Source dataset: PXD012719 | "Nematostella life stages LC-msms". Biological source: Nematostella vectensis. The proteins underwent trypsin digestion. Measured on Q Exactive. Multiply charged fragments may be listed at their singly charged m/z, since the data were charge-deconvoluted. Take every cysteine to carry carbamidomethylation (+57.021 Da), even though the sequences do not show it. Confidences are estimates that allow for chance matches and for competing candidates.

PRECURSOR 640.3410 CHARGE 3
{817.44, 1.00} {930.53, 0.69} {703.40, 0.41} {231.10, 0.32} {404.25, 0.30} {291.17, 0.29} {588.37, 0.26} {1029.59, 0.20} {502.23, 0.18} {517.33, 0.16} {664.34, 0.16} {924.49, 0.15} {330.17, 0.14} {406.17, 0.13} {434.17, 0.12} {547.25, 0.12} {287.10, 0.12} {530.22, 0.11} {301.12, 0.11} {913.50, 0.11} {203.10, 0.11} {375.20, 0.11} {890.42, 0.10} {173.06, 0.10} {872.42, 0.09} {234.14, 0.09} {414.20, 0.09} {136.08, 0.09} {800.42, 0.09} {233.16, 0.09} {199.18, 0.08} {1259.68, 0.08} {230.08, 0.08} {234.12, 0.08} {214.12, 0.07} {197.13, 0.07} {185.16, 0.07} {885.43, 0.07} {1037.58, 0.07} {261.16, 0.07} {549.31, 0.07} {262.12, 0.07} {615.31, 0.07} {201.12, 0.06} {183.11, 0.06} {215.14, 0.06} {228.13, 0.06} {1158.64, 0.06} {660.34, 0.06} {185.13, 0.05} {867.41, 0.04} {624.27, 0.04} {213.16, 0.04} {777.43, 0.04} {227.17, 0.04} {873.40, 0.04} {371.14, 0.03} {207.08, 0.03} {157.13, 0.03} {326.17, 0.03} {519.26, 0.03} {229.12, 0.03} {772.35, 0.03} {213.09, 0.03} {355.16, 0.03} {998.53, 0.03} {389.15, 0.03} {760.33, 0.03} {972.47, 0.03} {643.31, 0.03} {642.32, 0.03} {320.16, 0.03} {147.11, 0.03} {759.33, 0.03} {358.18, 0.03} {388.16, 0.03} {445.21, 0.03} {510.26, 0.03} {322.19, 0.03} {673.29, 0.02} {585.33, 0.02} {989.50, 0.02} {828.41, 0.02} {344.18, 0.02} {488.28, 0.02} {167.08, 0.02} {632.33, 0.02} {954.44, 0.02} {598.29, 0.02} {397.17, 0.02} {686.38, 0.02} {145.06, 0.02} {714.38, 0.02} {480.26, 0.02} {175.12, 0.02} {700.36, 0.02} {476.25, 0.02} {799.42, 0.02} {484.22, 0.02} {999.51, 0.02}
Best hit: GDNFLITEVLNDALLGSK
Assignment confidence: almost certain
Modifications: none
Formula: C85H139N21O29
Mass error: -1.9 ppm
Intensity explained: 78%
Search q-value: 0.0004
Protein's organism: Nematostella vectensis
Measured neutral mass: 1918.001 Da
Interpreted peaks:
a2: 145.06
y1: 147.11
internal AL-CO: 157.13
b2: 173.06
internal AL: 185.13
internal VL-CO: 185.16
internal IT-H2O: 197.13
internal LI-CO: 199.18
internal EV-CO: 201.12
internal TE-CO: 203.10
internal TE-H2O: 213.09
internal VL: 213.16
internal IT: 215.14
internal LI: 227.17
internal LN: 228.13
internal EV: 229.12
internal DN: 230.08
internal TE: 231.10
internal FL-CO: 233.16
internal NF-CO: 234.12
y2: 234.14
internal FL: 261.16
internal NF: 262.12
b3: 287.10
y3: 291.17
internal NDA: 301.12
internal ITE-H2O: 326.17
internal TEV: 330.17
internal ITE: 344.18
internal NFL: 375.20
y4: 404.25
a4: 406.17
internal LNDA: 414.20
b4: 434.17
y5: 517.33
a5: 519.26
b5-NH3: 530.22
b5: 547.25
y6: 588.37
b6-H2O: 642.32
b6-NH3: 643.31
b6: 660.34
y7: 703.40
y8-NH3: 800.42
y8: 817.44
b8-H2O: 872.42
b8-NH3: 873.40
b8: 890.42
y9-NH3: 913.50
y9: 930.53
b9-NH3: 972.47
b9: 989.50
y10: 1029.59
y11: 1158.64
y12: 1259.68